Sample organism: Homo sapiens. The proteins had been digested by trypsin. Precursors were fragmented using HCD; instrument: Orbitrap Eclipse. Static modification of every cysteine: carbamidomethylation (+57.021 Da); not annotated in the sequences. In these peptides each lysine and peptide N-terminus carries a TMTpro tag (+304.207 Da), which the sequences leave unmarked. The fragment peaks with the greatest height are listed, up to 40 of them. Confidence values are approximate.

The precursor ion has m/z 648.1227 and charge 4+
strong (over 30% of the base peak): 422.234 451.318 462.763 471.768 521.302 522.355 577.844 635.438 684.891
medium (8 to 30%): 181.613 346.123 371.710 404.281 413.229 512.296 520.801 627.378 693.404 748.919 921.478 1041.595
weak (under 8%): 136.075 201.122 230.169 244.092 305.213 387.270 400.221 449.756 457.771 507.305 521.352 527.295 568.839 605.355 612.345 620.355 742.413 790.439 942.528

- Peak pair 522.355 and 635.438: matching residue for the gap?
  The match is leucine or isoleucine (L/I): gap 113.083, residue mass 113.084.

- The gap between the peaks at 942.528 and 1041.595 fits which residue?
  Taking the difference yields 99.067, in agreement with valine (V), residue mass 99.068.

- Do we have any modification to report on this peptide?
  No, none to report.

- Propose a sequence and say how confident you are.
  AATGHTVVLVDQTEDILAK - 0.99

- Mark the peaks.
  521.302 = b8++; 522.355 = y2+; 577.844 = b9++; 451.318 = y1+; 422.234 = b6++; 635.438 = y3+; 471.768 = b7++; 684.891 = b11++; 462.763 = b7-H2O++; 627.378 = b10++; 921.478 = b15++; 413.229 = b6-H2O++; 748.919 = b12++; 1041.595 = b8+; 346.123 = TED internal; 371.710 = b5++; 512.296 = b8-H2O++; 305.213 = cleaved tag; 942.528 = b7+; 605.355 = b4+; 790.439 = b13-H2O++; 201.122 = TV internal; 742.413 = b5+; 568.839 = b9-H2O++; 244.092 = DQ internal

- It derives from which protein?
  Hydroxyacyl-coenzyme A dehydrogenase, mitochondrial (HADH, Q16836), residues 47 to 65.

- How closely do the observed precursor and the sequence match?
  By calculation the m/z is 648.1240, which means an error of -2.1 ppm.

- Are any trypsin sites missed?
  None.